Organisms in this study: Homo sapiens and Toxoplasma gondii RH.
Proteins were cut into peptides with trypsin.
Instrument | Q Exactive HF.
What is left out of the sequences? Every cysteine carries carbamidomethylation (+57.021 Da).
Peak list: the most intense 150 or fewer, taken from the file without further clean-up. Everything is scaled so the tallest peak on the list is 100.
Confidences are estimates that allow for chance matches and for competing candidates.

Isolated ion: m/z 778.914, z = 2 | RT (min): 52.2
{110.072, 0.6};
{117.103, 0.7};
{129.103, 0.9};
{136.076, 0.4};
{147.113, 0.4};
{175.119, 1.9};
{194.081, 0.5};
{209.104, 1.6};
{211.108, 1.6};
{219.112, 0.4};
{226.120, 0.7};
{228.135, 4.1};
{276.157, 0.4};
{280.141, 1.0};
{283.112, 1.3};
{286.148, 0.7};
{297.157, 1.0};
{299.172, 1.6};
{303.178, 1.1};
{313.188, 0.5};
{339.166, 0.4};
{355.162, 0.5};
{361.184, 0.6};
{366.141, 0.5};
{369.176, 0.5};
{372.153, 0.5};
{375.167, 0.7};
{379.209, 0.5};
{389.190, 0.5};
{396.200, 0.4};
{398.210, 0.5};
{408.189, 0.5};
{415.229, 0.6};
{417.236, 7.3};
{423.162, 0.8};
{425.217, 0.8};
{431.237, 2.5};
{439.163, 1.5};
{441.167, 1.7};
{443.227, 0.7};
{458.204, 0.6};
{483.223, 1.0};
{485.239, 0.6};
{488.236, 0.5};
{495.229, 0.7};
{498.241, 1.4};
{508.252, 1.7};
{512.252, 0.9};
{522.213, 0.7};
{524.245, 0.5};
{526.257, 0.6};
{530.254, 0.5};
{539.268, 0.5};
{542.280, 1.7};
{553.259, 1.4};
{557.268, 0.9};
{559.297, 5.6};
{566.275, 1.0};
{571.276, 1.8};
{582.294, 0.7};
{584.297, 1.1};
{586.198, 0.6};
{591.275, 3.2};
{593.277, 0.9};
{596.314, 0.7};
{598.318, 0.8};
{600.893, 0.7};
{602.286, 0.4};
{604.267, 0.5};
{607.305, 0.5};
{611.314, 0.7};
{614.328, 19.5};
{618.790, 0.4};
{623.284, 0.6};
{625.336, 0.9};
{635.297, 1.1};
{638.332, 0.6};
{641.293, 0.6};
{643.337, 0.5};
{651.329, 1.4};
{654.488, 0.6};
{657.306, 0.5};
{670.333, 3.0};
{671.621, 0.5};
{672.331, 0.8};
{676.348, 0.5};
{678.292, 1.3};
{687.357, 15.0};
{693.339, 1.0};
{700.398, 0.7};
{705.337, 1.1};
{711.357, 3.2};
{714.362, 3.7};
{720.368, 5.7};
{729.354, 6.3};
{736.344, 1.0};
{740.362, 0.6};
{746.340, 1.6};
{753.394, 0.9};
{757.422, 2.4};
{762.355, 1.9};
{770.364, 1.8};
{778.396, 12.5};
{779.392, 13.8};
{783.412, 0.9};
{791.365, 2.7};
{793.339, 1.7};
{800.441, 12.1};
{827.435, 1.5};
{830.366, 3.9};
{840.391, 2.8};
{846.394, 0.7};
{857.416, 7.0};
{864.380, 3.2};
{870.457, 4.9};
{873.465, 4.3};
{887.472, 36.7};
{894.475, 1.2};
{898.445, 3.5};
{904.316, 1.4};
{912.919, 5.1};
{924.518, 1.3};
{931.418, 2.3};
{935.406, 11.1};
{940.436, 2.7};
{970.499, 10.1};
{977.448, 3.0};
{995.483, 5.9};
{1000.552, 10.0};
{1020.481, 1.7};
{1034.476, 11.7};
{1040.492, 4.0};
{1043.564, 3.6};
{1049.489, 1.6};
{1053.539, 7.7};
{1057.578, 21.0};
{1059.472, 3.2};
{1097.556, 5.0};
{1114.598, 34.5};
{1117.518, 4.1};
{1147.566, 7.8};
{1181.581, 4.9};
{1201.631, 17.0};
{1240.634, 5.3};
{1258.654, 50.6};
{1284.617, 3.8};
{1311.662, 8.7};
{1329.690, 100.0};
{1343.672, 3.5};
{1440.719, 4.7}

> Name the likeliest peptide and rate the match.
VQAGSGGLSLQQQQR
Match confidence: high, 99%

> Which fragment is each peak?
175.119 = y1+, 211.108 = b2-NH3+, 228.135 = b2+, 299.172 = b3+, 303.178 = y2+, 339.166 = b4-NH3+, 415.229 = a5+, 425.217 = b5-H2O+, 431.237 = y3+, 443.227 = b5+, 483.223 = b6-NH3+, 557.268 = b7+, 559.297 = y4+, 670.333 = y5-NH3+, 687.357 = y5+, 720.368 = y14-H2O++, 740.362 = b9-NH3+, 783.412 = y6-NH3+, 800.441 = y6+, 887.472 = y7+, 1000.552 = y8+, 1057.578 = y9+, 1114.598 = y10+, 1201.631 = y11+, 1240.634 = y12-H2O+, 1258.654 = y12+, 1329.690 = y13+, 1440.719 = y14-NH3+